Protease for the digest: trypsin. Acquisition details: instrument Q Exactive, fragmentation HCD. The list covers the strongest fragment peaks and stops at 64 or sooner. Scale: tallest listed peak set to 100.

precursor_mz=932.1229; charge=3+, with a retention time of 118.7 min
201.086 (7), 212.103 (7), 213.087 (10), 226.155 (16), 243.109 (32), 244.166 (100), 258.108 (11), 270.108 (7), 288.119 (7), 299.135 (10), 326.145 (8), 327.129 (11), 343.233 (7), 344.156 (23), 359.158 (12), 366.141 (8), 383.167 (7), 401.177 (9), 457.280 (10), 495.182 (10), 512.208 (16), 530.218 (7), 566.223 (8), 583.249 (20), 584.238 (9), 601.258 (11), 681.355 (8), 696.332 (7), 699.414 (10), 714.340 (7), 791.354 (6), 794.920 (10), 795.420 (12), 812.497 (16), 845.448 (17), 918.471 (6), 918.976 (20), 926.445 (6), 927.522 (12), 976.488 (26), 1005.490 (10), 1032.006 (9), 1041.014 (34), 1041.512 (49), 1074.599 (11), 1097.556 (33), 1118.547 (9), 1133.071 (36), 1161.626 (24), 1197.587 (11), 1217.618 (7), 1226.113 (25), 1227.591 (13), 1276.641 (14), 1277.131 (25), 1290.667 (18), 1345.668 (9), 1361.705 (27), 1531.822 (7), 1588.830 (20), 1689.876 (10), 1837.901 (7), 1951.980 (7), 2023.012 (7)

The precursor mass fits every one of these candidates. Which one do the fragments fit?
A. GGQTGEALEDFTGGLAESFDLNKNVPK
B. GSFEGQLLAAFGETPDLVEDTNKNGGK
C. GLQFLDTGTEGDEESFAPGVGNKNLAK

The answer is A. The counts of b and y ions that match are 31 for A, 0 for B and 0 for C.

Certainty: 99%
Annotation: 244.166: y2, 343.233: y3, 457.280: y4, 699.414: y6, 812.497: y7, 927.522: y8, 1074.599: y9, 1161.626: y10, 1290.667: y11, 1361.705: y12, 681.355: y12^2, 1531.822: y14, 1588.830: y15, 794.920: y15^2, 1689.876: y16, 845.448: y16^2, 918.976: y17^2, 1951.980: y18, 976.488: y18^2, 1041.014: y19^2, 1097.556: y20^2, 1133.071: y21^2, 1197.587: y22^2, 1226.113: y23^2, 1276.641: y24^2, 243.109: b3, 344.156: b4, 401.177: b5, 530.218: b6, 601.258: b7, 714.340: b8, 226.155: y2-H2O, 1032.006: y19-H2O^2, 326.145: b4-H2O, 327.129: b4-NH3, 383.167: b5-H2O, 512.208: b6-H2O, 583.249: b7-H2O, 584.238: b7-NH3, 696.332: b8-H2O, 926.445: precursor-NH3^3, 201.086: int. EA, 258.108: int. GEA, 270.108: int. TGE-H2O, 288.119: int. TGE, 359.158: int. TGEA, 795.420: y15^2+i, 1041.512: y19^2+i